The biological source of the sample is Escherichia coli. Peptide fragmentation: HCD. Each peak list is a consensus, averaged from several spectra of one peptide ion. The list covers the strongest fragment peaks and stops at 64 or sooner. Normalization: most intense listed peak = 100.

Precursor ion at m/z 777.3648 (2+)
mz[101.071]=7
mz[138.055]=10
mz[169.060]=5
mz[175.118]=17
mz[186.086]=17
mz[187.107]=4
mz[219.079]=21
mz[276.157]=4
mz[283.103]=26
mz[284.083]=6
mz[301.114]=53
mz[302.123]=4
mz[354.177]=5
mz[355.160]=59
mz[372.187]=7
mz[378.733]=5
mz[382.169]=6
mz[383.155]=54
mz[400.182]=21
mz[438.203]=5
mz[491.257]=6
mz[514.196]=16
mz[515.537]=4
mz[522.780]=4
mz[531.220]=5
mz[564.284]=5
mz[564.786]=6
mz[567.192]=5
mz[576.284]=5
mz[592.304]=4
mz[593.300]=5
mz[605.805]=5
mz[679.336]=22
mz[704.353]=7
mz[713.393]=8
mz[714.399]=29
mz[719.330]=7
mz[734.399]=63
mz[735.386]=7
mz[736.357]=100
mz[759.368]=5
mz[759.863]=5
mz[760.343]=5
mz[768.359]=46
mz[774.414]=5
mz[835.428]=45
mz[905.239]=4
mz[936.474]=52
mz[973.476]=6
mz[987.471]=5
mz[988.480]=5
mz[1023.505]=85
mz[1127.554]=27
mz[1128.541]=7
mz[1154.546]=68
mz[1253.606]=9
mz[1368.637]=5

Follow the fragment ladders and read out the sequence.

Since the precursor at m/z 777.3648 has charge 2+, its neutral mass is 1552.715 Da.

y ions read from the C-terminal end; the starting point is water plus a proton (19.018):
y1 175.118: +156.100 = R
y ion 491.257: +316.139 = an unread stretch
y ion 592.304: +101.047 = T
y ion 679.336: +87.032 = S
y ion 736.357: +57.021 = G
y ion 835.428: +99.071 = V
y ion 936.474: +101.046 = T
y ion 1023.505: +87.031 = S
y ion 1154.546: +131.041 = M
y ion 1253.606: +99.060 = V
y ion 1368.637: +115.031 = D
MH+ minus the last y ion: 185.09 = a gap that may be A + N, or G + Q (this step gives no order)

Reading the b ions from the N-terminus, with a proton (1.007) as the start:
b2 186.086: +185.079 = a gap that may be A + N, or G + Q (this step gives no order)
b3 301.114: +115.028 = D
b4 400.182: +99.068 = V
b5 531.220: +131.038 = M

That gives [gap 185.079]DVMSTVGST[gap 316.139]R; these steps do not settle the rest.

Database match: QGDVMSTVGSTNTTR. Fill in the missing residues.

Gap 185.079 -> QG (185.080)
Gap 316.139 -> NTT (316.138)
The whole peptide comes to 1552.715 Da, against 1552.715 measured.

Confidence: 0.99
Peak annotations: 175.12: y1 | 491.26: y4 | 592.30: y5 | 679.34: y6 | 736.36: y7 | 835.43: y8 | 936.47: y9 | 1023.51: y10 | 1154.55: y11 | 1253.61: y12 | 1368.64: y13 | 186.09: b2 | 301.11: b3 | 400.18: b4 | 531.22: b5 | 169.06: b2-NH3 | 283.10: b3-H2O | 382.17: b4-H2O | 383.16: b4-NH3 | 514.20: b5-NH3 | 101.07: a1 | 372.19: a4 | 768.36: prec-H2O(2+) | 219.08: MS internal | 302.12: b3 13C